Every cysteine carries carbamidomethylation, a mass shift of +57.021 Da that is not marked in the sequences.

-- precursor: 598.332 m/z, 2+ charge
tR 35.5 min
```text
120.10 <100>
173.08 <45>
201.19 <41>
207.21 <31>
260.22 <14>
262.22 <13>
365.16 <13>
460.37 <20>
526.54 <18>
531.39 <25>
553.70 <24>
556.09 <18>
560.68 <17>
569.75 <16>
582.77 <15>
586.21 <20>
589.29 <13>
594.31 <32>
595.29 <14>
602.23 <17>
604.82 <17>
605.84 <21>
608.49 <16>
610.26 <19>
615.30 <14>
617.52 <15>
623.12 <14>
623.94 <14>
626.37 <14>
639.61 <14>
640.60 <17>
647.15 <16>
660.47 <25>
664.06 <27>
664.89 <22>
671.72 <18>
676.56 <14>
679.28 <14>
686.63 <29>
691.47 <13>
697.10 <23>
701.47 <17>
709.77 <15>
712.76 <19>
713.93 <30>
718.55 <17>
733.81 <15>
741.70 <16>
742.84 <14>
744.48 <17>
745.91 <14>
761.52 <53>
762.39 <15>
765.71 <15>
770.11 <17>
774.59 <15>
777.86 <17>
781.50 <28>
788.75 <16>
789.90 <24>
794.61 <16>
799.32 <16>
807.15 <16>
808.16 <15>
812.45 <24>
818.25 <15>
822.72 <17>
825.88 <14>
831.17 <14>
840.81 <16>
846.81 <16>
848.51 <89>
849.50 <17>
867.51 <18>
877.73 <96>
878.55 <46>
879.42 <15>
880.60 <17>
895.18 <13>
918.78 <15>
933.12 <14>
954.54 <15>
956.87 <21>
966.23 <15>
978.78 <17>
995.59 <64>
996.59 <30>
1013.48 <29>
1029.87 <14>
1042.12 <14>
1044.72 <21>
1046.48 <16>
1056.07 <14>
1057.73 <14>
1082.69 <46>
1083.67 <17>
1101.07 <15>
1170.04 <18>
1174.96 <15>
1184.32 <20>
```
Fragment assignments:
* 260.22 = y2
* 460.37 = y4
* 531.39 = y5
* 660.47 = y6
* 761.52 = y7
* 848.51 = y8
* 995.59 = y9
* 1082.69 = y10
* 201.19 = b2
* 744.48 = y7-17
* 173.08 = a2
* 589.29 = precursor-18^2
* 120.10 = immonium F
* 762.39 = y7 iso1
* 849.50 = y8 iso1
* 996.59 = y9 iso1
* 1083.67 = y10 iso1
Top hit: LSFSTEASILK (prob. 0.99)
Modifications: none; Calculated mass: 1194.6496 Da; Bonds covered: 8 of 10; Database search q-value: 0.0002

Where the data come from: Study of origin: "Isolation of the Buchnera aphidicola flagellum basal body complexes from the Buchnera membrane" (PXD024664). Sample from Buchnera aphidicola str. APS (Acyrthosiphon pisum). The sample: strain: APS (symbiont of Acyrthosiphon pisum); material: Buchnera cells isolated from pea aphids; host: Acyrthosiphon pisum line LSR1, 4th instar. Enzymatic digestion was performed using trypsin. Data acquired on Orbitrap Fusion. Low-resolution MS/MS; allow 0.5 m/z on fragment masses.